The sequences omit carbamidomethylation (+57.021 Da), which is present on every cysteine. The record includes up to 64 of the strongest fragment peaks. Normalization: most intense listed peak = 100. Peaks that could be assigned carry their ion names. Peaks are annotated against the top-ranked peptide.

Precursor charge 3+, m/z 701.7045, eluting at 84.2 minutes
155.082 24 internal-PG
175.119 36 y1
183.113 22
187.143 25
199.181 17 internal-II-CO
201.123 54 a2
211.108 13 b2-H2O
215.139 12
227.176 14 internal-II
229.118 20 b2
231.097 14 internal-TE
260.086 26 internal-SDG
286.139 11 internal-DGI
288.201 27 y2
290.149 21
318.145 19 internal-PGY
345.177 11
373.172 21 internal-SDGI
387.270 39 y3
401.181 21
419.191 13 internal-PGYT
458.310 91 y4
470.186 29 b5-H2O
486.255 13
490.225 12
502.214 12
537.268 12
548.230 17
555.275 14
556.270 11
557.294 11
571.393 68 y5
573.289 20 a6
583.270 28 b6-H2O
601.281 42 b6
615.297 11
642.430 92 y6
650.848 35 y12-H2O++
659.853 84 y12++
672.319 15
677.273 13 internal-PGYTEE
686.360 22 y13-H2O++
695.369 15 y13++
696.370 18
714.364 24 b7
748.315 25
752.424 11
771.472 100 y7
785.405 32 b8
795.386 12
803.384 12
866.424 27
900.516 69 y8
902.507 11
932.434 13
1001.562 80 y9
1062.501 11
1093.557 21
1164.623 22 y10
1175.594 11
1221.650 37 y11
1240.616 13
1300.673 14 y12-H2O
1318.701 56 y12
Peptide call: EVSDGIIAPGYTEEALAVLR [0.99]
Formula: C93H151N23O32 | Mass error: +1.0 ppm | Matched intensity: 76% | Cleavages seen: 15 of 19 | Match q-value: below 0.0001 | Protein match: Bifunctional purine biosynthesis protein ATIC (100116524, A0A7M7IVY6)
Likely also present: IKPVAENIFGAVANYLEEK, charge 3, m/z 702.38; its peaks: 752.424 b7, 795.386 y6, 866.424 y7, 1093.557 y10, 1240.616 y11

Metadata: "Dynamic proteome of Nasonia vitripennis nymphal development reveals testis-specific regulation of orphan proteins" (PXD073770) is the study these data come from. Material from Nasonia vitripennis was analysed. Digestion of the proteins employed trypsin. Mass spectrometer: Q Exactive HF.